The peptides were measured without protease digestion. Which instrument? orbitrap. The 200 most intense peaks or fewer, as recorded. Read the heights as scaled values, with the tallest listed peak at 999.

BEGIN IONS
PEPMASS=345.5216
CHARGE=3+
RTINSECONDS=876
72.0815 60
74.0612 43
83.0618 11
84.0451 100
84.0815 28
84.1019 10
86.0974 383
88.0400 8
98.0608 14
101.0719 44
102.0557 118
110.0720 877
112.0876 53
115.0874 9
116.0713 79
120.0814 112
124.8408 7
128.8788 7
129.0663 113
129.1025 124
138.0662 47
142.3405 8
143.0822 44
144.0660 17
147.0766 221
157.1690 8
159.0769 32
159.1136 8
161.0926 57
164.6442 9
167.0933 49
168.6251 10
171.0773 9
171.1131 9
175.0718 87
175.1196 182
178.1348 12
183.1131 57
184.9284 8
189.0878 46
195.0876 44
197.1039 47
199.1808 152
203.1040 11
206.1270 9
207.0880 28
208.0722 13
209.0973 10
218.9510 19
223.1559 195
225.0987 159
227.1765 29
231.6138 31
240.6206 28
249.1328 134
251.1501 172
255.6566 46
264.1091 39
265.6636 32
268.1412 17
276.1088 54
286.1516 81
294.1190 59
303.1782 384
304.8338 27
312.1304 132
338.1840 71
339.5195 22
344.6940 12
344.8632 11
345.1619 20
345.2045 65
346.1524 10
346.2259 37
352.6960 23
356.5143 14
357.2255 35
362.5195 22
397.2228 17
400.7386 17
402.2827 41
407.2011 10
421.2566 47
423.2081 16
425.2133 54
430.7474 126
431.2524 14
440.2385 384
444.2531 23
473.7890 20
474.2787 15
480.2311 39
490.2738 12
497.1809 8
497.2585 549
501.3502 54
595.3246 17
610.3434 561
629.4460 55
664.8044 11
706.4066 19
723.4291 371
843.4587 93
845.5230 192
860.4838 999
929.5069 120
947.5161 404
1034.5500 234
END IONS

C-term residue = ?
Arginine, i.e. R.

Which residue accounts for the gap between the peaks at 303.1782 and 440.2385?
That is a gap of 137.0603, so it matches histidine (H) (residue mass 137.0589).

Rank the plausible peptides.
SSHLIGHQR, very high

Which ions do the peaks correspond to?
y7: 860.4838
imm(H): 110.0720
y5: 610.3434
y4: 497.2585
y8: 947.5161
y2: 303.1782
y3: 440.2385
imm(L/I): 86.0974
y6: 723.4291
prec: 1034.5500
a2: 147.0766
HL-CO internal: 223.1559
y1: 175.1196
HL internal: 251.1501
SH internal: 225.0987
LI-CO internal: 199.1808
y4²⁺: 249.1328
b3: 312.1304
y7²⁺: 430.7474
y8-H2O: 929.5069
imm(Q-NH3): 84.0451
y7-NH3: 843.4587
b2: 175.0718
y2-NH3: 286.1516
SHL internal: 338.1840
b3-H2O: 294.1190
b4: 425.2133
imm(R-NH3): 112.0876
GH-CO internal: 167.0933
SH-CO internal: 197.1039
HLIG internal: 421.2566
GH internal: 195.0876
imm(Q): 101.0719
y4-NH3: 480.2311
LI internal: 227.1765
SH-H2O internal: 207.0880
y4-NH3²⁺: 240.6206
prec-H2O³⁺: 339.5195
y6-NH3: 706.4066
a4: 397.2228
b6: 595.3246
y3-NH3: 423.2081
y7²⁺ iso1: 431.2524
b4-H2O: 407.2011
IG internal: 171.1131

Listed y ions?
y1, y2, y3, y4, y5, y6, y7 and y8.

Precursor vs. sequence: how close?
The deviation from the calculated m/z of 345.5212 is +1.2 ppm.

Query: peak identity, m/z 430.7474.
mz=430.7474; ion=y7²⁺; description=the last 7 residues (HLIGHQR), charge 2+

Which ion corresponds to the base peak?
m/z 860.4838 is due to y7, that is, the last 7 residues (HLIGHQR), charge 1+.